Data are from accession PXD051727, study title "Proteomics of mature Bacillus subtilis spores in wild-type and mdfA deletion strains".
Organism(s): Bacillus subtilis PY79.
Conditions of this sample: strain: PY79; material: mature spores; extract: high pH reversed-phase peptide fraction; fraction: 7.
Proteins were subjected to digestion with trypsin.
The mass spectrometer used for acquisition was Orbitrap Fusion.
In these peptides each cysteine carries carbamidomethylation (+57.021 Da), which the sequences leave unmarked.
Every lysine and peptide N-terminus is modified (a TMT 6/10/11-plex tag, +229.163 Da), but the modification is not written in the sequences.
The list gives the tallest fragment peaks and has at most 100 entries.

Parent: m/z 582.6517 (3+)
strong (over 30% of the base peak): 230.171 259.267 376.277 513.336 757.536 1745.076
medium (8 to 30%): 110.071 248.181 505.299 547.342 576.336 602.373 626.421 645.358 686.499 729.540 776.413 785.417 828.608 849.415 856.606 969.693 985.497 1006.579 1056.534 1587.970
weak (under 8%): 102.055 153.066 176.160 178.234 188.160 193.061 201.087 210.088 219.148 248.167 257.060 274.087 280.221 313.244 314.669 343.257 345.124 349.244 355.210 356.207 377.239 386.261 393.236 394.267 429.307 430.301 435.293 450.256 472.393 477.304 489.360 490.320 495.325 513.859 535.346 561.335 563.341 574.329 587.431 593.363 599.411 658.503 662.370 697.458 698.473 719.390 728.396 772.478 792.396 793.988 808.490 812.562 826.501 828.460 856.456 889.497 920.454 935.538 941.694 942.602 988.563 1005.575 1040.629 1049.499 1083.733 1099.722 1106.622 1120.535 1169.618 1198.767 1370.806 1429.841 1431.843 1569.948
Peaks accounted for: y1 at 376.28; y2 at 513.34; y3 at 626.42; y4 at 697.46; y5 at 826.50; b1 at 377.24; b2 at 505.30; b3 at 576.34; b4 at 645.36; b5 at 792.40; b6 at 849.42; b7 at 920.45; b8 at 1049.50; b9 at 1120.54; y2-H2O at 495.33; y5-H2O at 808.49; y9-CH4SO at 1106.62; b5-CH4SO at 728.40; b6-CH4SO at 785.42; b7-CH4SO at 856.46; b8-CH4SO at 985.50; b9-CH4SO at 1056.53; b10-CH4SO at 1169.62; a1 at 349.24; a2 at 477.30; internal S(-h2o)M(ox)G at 274.09; internal AS(-h2o)M(ox)G at 345.12; immonium E at 102.06; immonium H at 110.07; tag ion at 230.17
Putative peptide: FQAS(-h2o)M(ox)GAEAIHK
Conf.: 90%
Matched intensity: 39%
Bond coverage: 11 of 11
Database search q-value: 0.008
Species: Bacillus subtilis
Precursor neutral mass: 1744.933 Da
Residues whose order the peaks leave open: none